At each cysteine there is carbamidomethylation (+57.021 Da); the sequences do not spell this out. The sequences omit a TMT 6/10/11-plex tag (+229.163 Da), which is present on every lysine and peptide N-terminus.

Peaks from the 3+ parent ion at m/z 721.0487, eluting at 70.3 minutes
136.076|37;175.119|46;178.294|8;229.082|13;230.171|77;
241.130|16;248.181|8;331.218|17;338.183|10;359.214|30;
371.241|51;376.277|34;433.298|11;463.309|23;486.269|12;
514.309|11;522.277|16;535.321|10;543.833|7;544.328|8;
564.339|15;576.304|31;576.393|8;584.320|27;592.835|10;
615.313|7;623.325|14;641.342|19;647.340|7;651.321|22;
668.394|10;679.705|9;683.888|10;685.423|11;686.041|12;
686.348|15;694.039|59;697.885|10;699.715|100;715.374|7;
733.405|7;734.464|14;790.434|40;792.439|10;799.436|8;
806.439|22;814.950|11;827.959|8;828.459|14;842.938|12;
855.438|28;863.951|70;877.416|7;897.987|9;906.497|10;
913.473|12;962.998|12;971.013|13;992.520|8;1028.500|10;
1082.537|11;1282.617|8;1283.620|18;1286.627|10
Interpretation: ARVEVERDNLAEDIM[Oxidation]R
Chance of being right: 0.90
Runners-up: none
Mods: oxidation on M15
Calculated monoisotopic mass: 2160.1160 Da
Error: +3.8 ppm
Cleavages seen: 6 of 15
Protein: Vimentin (Vim, P20152)
Measured neutral mass: 2160.124 Da
Order taken from the database: A1-E4, V5-R7, N9-E12, I14-M15
Annotation: {"175.119": "y1", "230.171": "whole tag", "371.241": "y3-CH4SO", "486.269": "y4-CH4SO", "535.321": "b7++", "584.320": "b8-NH3++", "592.835": "b8++", "615.313": "y5-CH4SO", "641.342": "b9-NH3++", "668.394": "b4-NH3", "685.423": "b4", "686.348": "y6-CH4SO", "697.885": "b10-NH3++", "699.715": "precursor-CH4SO+++", "715.374": "precursor-NH3+++", "733.405": "b11-NH3++", "799.436": "y7-CH4SO", "806.439": "b12++", "855.438": "b13-NH3++", "863.951": "b13++", "913.473": "y8-CH4SO", "1028.500": "y9-CH4SO"}

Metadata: The sample was taken from Mus musculus. The sample: material: spinal cord, Triton X-100 insoluble fraction; extract: 0.5% Triton X-100 insoluble fraction. enzyme=trypsin. The experiment used Orbitrap Fusion Lumos as its mass spectrometer.